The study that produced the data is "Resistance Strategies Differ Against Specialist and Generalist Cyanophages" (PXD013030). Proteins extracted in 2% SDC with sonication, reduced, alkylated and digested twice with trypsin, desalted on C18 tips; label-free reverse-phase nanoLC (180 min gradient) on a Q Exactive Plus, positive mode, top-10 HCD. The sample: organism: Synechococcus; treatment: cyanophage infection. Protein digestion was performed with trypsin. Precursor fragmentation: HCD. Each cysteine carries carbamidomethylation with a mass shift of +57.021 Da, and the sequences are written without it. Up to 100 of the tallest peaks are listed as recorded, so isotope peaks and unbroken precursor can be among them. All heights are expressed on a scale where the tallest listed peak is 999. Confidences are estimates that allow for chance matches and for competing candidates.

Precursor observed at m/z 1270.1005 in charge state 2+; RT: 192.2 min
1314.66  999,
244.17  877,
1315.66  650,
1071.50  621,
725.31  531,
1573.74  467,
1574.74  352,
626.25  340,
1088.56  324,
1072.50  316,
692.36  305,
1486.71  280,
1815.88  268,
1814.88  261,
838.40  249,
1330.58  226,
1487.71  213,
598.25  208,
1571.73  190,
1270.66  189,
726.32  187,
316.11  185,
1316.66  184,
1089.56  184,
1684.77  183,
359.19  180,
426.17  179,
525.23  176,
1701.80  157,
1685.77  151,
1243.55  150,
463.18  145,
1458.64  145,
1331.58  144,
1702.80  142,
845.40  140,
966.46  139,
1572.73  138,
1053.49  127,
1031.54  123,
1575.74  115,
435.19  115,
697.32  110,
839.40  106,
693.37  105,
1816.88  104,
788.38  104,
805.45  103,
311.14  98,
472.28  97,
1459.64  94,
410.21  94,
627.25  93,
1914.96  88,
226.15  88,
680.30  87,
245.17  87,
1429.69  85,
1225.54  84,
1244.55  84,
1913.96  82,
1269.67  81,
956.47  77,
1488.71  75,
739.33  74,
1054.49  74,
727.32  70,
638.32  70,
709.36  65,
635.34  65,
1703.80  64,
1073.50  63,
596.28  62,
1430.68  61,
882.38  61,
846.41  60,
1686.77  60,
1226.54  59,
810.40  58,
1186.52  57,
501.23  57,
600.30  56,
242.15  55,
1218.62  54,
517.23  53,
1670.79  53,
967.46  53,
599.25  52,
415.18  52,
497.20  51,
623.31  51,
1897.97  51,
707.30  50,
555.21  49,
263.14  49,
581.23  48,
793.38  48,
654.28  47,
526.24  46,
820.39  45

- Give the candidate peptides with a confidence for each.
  {"AEDFYVLQSGDPEGPELGYIDPK": 0.99}

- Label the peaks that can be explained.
  y_2-H2O+ = 226.15 | int(LQ) = 242.15 | y_2+ = 244.17 | y_2+ isotope = 245.17 | int(YV) = 263.14 | int(FY) = 311.14 | b_3+ = 316.11 | y_3+ = 359.19 | int(FYV) = 410.21 | int(DFY) = 426.17 | a_4+ = 435.19 | b_4+ = 463.18 | y_4+ = 472.28 | int(DFYV) = 525.23 | int(DFYV) isotope = 526.24 | int(EDFY) = 555.21 | a_5+ = 598.25 | a_5+ isotope = 599.25 | y_11-H2O++ = 600.30 | int(PEGPEL) = 623.31 | b_5+ = 626.25 | b_5+ isotope = 627.25 | y_5+ = 635.34 | y_6+ = 692.36 | y_6+ isotope = 693.37 | a_6+ = 697.32 | b_6-H2O+ = 707.30 | b_6+ = 725.31 | b_6+ isotope = 726.32 | b_6+ 2nd isotope = 727.32 | y_7+ = 805.45 | a_7+ = 810.40 | b_7-H2O+ = 820.39 | b_7+ = 838.40 | b_7+ isotope = 839.40 | b_8+ = 966.46 | b_8+ isotope = 967.46 | y_9+ = 1031.54 | b_9+ = 1053.49 | b_9+ isotope = 1054.49 | y_10+ = 1088.56 | y_10+ isotope = 1089.56 | b_11+ = 1225.54 | b_11+ isotope = 1226.54 | y_12+ = 1314.66 | y_12+ isotope = 1315.66 | y_12+ 2nd isotope = 1316.66 | y_13+ = 1429.69 | y_14+ = 1486.71 | y_14+ isotope = 1487.71 | y_14+ 2nd isotope = 1488.71 | y_15+ = 1573.74 | y_15+ isotope = 1574.74 | y_15+ 2nd isotope = 1575.74 | y_16-NH3+ = 1684.77 | y_16-NH3+ isotope = 1685.77 | y_16-NH3+ 2nd isotope = 1686.77 | y_16+ = 1701.80 | y_16+ isotope = 1702.80 | y_16+ 2nd isotope = 1703.80 | y_17+ = 1814.88 | y_17+ isotope = 1815.88 | y_17+ 2nd isotope = 1816.88 | y_18+ = 1913.96 | y_18+ isotope = 1914.96

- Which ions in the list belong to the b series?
  b3, b4, b5, b6, b7, b8, b9 and b11.

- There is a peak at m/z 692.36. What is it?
  The annotation at m/z 692.36 is y_6+, which stands for the last 6 residues (GYIDPK), charge 1+.